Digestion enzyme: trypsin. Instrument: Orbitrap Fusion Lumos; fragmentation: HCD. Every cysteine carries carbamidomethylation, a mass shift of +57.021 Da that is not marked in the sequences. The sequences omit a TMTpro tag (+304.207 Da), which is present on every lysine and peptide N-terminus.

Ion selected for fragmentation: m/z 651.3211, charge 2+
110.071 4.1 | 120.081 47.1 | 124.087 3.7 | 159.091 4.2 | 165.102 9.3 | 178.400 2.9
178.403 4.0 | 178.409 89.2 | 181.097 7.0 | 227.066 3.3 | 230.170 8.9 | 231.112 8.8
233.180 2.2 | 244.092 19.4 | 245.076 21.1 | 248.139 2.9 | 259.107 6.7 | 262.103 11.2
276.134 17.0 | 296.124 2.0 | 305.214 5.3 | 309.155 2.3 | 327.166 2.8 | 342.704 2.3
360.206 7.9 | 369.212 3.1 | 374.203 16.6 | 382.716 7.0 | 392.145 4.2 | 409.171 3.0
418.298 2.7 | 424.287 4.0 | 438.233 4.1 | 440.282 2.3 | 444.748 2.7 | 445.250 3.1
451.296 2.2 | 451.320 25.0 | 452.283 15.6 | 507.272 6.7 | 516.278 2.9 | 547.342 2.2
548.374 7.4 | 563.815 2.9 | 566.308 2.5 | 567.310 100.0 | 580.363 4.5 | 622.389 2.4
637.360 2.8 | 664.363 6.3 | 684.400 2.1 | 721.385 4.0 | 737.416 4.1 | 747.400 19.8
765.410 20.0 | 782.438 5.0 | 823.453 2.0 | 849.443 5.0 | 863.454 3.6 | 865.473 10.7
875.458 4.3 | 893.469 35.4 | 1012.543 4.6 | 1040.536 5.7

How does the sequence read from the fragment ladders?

Precursor neutral mass is 1300.628 Da (m/z 651.3211, charge state 2+).

The b ladder begins at 1.007 (a proton) and is read from the N-terminus:
b1 452.283: +451.276 = F with the terminal +304.21
b2 567.310: +115.027 = D
b3 664.363: +97.053 = P
b4 765.410: +101.047 = T
b5 893.469: +128.059 = Q
b6 1040.536: +147.067 = F
Delta (MH+ - H2O - last b): 243.09 = a gap, perhaps D + Q, or E + N, or G + W

Partial sequence: FDPTQF{243.09}.

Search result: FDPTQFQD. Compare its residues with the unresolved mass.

243.09: QD, 243.086 by calculation
The whole peptide comes to 1300.626 Da, against 1300.628 measured.

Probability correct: 99%
Fragment assignments:
120.081  F immonium
244.092  y2-H2O
245.076  y2-NH3
248.139  internal QF-CO
262.103  y2
276.134  internal QF
305.214  tag ion
309.155  internal PTQ-H2O
327.166  internal PTQ
392.145  y3-NH3
409.171  y3
424.287  a1
452.283  b1
567.310  b2
664.363  b3
737.416  a4
747.400  b4-H2O
765.410  b4
865.473  a5
875.458  b5-H2O
893.469  b5
1012.543  a6
1040.536  b6